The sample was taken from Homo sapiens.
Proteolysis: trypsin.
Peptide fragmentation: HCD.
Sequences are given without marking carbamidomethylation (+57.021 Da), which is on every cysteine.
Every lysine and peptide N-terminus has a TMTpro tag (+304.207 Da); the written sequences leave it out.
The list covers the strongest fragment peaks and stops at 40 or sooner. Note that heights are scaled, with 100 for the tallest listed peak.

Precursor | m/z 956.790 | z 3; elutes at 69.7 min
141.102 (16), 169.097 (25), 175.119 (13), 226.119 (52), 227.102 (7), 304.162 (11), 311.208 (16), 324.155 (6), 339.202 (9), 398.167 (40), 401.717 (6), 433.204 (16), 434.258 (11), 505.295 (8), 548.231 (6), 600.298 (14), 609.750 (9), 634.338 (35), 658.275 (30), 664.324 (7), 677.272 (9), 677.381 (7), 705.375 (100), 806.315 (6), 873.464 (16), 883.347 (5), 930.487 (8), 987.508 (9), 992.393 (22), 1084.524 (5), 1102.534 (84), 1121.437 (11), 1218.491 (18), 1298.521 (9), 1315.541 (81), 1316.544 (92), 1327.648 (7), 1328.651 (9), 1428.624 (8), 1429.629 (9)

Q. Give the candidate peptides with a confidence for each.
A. EAEAPAGGDPAGLLPPEWEEDEER (firm)

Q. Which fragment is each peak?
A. y1 = 175.119; y2 = 304.162; y3 = 433.204; y4 = 548.231; y5 = 677.272; y6 = 806.315; y7 = 992.393; y8 = 1121.437; y9 = 1218.491; y9++ = 609.750; y10 = 1315.541; y10++ = 658.275; y11 = 1428.624; b1 = 434.258; b2 = 505.295; b3 = 634.338; b4 = 705.375; b6 = 873.464; b7 = 930.487; b8 = 987.508; b9 = 1102.534; b12 = 1327.648; y10-NH3 = 1298.521; b9-H2O = 1084.524; a4 = 677.381; int(AP-CO) = 141.102; int(AP) = 169.097; int(PAG) = 226.119; int(PE) = 227.102; int(PPE) = 324.155; int(PAGL) = 339.202; int(PAGGD) = 398.167; y10 isotope = 1316.544; b12 isotope = 1328.651; y11 isotope = 1429.629

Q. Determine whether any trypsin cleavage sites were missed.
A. Zero.

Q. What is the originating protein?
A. Charged multivesicular body protein 7 (CHMP7, Q8WUX9), residues 7 to 30.

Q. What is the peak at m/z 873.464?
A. m/z 873.464 = b6; the first 6 residues (EAEAPA), charge 1+.